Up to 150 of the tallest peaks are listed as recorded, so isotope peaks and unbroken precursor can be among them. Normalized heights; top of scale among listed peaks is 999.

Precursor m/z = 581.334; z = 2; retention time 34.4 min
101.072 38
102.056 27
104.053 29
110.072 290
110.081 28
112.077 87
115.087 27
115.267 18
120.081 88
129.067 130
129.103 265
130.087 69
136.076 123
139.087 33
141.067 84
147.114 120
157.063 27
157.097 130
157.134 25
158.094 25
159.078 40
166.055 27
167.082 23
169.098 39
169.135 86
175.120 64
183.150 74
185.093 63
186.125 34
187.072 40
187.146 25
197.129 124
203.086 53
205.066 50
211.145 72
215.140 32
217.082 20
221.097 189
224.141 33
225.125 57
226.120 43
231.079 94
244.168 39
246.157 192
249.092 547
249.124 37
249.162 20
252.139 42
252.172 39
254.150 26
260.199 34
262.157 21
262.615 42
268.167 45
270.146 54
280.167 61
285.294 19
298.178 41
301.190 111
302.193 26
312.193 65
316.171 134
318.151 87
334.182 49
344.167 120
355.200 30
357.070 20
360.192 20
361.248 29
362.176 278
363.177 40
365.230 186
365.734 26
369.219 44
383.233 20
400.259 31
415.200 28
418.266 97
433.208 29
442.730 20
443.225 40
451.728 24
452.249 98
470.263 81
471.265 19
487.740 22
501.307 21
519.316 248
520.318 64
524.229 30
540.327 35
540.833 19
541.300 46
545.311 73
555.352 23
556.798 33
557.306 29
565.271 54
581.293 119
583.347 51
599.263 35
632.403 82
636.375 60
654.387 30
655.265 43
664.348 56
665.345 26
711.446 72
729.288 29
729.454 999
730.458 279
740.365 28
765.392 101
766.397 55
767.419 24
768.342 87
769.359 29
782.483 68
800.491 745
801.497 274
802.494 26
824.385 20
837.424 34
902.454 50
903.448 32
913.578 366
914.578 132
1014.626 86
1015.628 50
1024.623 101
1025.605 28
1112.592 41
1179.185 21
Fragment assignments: 147.114 (y1), 260.199 (y2), 361.248 (y3), 418.266 (y4), 519.316 (y5), 632.403 (y6), 729.454 (y7), 365.230 (y7 2+), 800.491 (y8), 913.578 (y9), 1014.626 (y10), 249.092 (b2), 362.176 (b3), 433.208 (b4), 129.103 (y1-H2O), 130.087 (y1-NH3), 400.259 (y4-H2O), 501.307 (y5-H2O), 711.446 (y7-H2O), 782.483 (y8-H2O), 185.093 (b2-CH4SO), 231.079 (b2-H2O), 298.178 (b3-CH4SO), 344.167 (b3-H2O), 415.200 (b4-H2O), 221.097 (a2), 334.182 (a3), 141.067 (int(TG-H2O)), 159.078 (int(TG)), 169.098 (int(AP)), 183.150 (int(PI-CO)), 187.146 (int(TI-CO)), 197.129 (int(TI-H2O)), 211.145 (int(PI)), 215.140 (int(TI)), 312.193 (int(PIT)), 383.233 (int(TIAP)), 470.263 (int(PITGT)), 583.347 (int(PITGTI)), 104.053 (Imm-M), 363.177 (b3 iso1), 365.734 (y7 2+ iso1), 471.265 (int(PITGT) iso1), 520.318 (y5 iso1), 730.458 (y7 iso1), 801.497 (y8 iso1), 802.494 (y8 iso2), 914.578 (y9 iso1), 1015.628 (y10 iso1)
What it could be:
1) M[Oxidation]TIAPITGTIK - secure
Modifications: oxidation on M1
Explained intensity: 60%
Backbone bonds with an ion: 10 of 10
From protein: Cytochrome c oxidase subunit 9, mitochondrial (COX9, P07255)
Order taken from the database: none

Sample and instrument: The sample comes from Saccharomyces cerevisiae. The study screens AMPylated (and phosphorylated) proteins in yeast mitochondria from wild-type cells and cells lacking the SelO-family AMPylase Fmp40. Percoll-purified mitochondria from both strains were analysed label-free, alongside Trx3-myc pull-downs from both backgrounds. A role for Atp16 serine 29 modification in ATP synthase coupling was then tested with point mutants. Conditions of this sample: material: mitochondria; genotype: fmp40 deletion; method: Orbitrap Exploris 480, DDA positive mode. Proteolysis: trypsin. Fragment ions were generated by HCD.